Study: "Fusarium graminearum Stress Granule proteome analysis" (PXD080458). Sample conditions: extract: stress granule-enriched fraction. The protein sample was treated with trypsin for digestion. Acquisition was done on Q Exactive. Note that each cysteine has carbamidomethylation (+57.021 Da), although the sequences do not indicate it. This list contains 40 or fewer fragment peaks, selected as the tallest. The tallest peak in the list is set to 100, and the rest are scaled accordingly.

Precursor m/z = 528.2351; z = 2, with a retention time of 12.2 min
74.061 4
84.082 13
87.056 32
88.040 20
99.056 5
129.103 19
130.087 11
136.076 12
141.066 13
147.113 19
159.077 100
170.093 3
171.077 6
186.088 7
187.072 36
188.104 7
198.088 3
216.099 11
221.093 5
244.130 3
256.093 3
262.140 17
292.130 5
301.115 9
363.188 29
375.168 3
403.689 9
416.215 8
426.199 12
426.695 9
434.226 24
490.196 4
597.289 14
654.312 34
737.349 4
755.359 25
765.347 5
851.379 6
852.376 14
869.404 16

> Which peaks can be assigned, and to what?
147.113 (y1 +K), 262.140 (y2 +D), 363.188 (y3 +T), 434.226 (y4 +A), 597.289 (y5 +Y), 654.312 (y6 +G), 755.359 (y7 +T), 869.404 (y8 +N), 187.072 (b2 +DA), 301.115 (b3 +N), 129.103 (y1-H2O), 130.087 (y1-NH3), 244.130 (y2-H2O), 416.215 (y4-H2O), 737.349 (y7-H2O), 852.376 (y8-NH3), 426.199 (y8-H2O++), 426.695 (y8-NH3++), 88.040 (a1), 159.077 (a2), 186.088 (int. AN), 188.104 (int. NT-CO), 198.088 (int. NT-H2O), 216.099 (int. NT), 221.093 (int. GY), 292.130 (int. GYA), 74.061 (T immonium), 84.082 (K-NH3 immonium), 87.056 (N immonium), 136.076 (Y immonium)

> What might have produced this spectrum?
DANTGYATDK, probability 99%

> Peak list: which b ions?
b2 and b3.

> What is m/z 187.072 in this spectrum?
m/z 187.072 is labelled b2, which refers to the first 2 residues (DA), charge 1+.

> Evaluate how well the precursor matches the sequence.
We calculate m/z 528.2356, so the error is -1.0 ppm.

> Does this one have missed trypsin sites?
None present.